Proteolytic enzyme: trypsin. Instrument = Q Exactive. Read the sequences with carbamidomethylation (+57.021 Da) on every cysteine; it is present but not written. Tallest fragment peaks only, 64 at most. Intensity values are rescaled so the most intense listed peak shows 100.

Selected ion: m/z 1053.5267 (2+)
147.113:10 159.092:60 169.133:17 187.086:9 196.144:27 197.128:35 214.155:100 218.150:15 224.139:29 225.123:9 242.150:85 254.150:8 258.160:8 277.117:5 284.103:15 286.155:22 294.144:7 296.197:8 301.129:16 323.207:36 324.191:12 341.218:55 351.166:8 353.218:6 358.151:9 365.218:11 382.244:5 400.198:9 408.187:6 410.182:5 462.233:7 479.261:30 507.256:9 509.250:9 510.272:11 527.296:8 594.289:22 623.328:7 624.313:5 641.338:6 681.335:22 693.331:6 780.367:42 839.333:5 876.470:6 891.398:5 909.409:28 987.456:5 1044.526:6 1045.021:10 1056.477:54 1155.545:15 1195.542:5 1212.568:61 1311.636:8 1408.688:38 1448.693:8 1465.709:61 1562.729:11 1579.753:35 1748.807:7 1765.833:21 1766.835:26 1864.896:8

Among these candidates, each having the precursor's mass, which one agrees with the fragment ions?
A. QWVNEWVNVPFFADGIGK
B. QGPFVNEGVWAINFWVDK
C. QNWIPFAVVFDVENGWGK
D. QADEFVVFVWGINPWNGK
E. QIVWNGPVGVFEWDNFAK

The answer is E, QIVWNGPVGVFEWDNFAK. b and y ions matched: 3 for A, 1 for B, 1 for C, 1 for D and 20 for E.

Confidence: 99%
Fragment annotation: a2 = 214.155, b2 = 242.150, y13 = 1465.709, y10 = 1212.568, imm W = 159.092, b3 = 341.218, y8 = 1056.477, y6 = 780.367, y12 = 1408.688, b3-H2O = 323.207, PV internal = 197.128, y14 = 1579.753, y4 = 479.261, b2-H2O = 224.139, y7 = 909.409, y15 isotope = 1766.835, VW internal = 286.155, y5 = 594.289, b6-NH3 = 681.335, y15 = 1765.833, PV-CO internal = 169.133, WN internal = 301.129, y9 = 1155.545, y2 = 218.150, b3-NH3 = 324.191, b4-NH3 = 510.272, y3 = 365.218, y14-NH3 = 1562.729, precursor-NH3++ = 1045.021, y1 = 147.113, b2-NH3 = 225.123, WNG internal = 358.151, VWN internal = 400.198, y16 = 1864.896, GPV internal = 254.150, y11 = 1311.636, VW-CO internal = 258.160, b4 = 527.296, y13-NH3 = 1448.693, y15-NH3 = 1748.807, y4-NH3 = 462.233, b5-H2O = 623.328, b8-H2O = 876.470, precursor-H2O++ = 1044.526, PVGV internal = 353.218, b5 = 641.338, b5-NH3 = 624.313, y7-H2O = 891.398, FE internal = 277.117, y10-NH3 = 1195.542